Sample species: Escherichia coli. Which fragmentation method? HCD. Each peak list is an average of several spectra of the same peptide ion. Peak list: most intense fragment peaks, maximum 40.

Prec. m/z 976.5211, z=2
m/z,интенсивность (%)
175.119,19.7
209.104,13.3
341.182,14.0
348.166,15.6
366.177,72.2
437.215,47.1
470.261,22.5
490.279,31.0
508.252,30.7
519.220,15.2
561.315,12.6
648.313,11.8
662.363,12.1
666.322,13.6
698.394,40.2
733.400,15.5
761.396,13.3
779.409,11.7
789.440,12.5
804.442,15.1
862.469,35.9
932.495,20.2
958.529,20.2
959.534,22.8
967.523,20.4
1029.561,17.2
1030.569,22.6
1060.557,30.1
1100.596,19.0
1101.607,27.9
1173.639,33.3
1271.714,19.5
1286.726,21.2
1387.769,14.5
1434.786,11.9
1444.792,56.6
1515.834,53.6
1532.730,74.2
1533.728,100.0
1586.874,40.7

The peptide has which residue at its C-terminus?
R, that is, arginine.

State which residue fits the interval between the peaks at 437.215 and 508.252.
The spacing of 71.037 matches alanine (A), whose residue mass is 71.037.

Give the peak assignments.
y1 at 175.12, y4 at 490.28, y5 at 561.32, y6 at 662.36, y7 at 733.40, y8 at 804.44, y9 at 932.50, y10 at 1060.56, y11 at 1173.64, y12 at 1286.73, y13 at 1387.77, y14 at 1444.79, y15 at 1515.83, y16 at 1586.87, y17++ at 862.47, b3 at 366.18, b4 at 437.22, b5 at 508.25, b7 at 666.32, b8 at 779.41, b3-H2O at 348.17, b7-H2O at 648.31, b8-H2O at 761.40, p-H2O++ at 967.52, int(HA) at 209.10, int(ATAP) at 341.18

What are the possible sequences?
DLHAAGTLLQQAATAPFAR
Posterior probability: 0.99

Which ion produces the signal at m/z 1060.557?
Ion y10 is the peak at m/z 1060.557: the last 10 residues (QQAATAPFAR), charge 1+.

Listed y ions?
y1, y4, y5, y6, y7, y8, y9, y10, y11, y12, y13, y14, y15, y16 and y17.